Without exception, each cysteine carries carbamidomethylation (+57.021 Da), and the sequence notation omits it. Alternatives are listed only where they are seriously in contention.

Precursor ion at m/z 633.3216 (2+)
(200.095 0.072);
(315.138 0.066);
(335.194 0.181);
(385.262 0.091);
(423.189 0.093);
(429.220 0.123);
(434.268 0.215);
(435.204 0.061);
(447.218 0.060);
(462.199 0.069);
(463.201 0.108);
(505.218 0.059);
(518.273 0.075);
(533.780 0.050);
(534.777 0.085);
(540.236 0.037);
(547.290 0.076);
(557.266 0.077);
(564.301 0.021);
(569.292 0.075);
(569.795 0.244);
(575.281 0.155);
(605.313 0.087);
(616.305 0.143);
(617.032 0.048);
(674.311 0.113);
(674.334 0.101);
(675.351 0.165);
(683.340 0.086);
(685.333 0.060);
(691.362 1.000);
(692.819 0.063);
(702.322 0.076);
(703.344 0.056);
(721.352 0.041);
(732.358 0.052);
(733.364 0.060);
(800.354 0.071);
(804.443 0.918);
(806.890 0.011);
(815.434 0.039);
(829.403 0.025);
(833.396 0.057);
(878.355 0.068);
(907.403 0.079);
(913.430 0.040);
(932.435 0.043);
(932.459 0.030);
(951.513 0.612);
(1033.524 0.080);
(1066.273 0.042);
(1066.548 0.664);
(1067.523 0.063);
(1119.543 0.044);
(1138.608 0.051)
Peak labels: [(335.194, "y3"), (434.268, "y4"), (462.199, "b5"), (533.780, "y9 2+"), (547.290, "a6"), (557.266, "b6-H2O"), (569.292, "y10 2+"), (575.281, "b6"), (674.334, "y6-NH3"), (675.351, "a7"), (685.333, "b7-H2O"), (691.362, "y6"), (703.344, "b7"), (804.443, "y7"), (913.430, "b9-H2O"), (951.513, "y8"), (1066.548, "y9"), (1119.543, "b11")]
Putative peptide: GAADFLQEVTSK [0.99]
Calculated monoisotopic mass: 1264.6299 Da
Error: -1.0 ppm
Intensity explained: 63%
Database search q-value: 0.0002
Precursor neutral mass: 1264.629 Da
Order not shown by the fragments: G1-A2, T10-S11

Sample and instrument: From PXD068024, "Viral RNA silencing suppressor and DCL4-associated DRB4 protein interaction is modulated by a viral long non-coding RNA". Species of origin: Nicotiana benthamiana. Experimental condition: material: leaf; treatment: TurboID-EYFP-p14 (bait); extract: streptavidin enrichment of biotinylated proteins; dose: 200 µM biotin; time: 40 h post-infiltration plus 6 h biotin; method: timsTOF Pro 2, DDA. Digest: trypsin.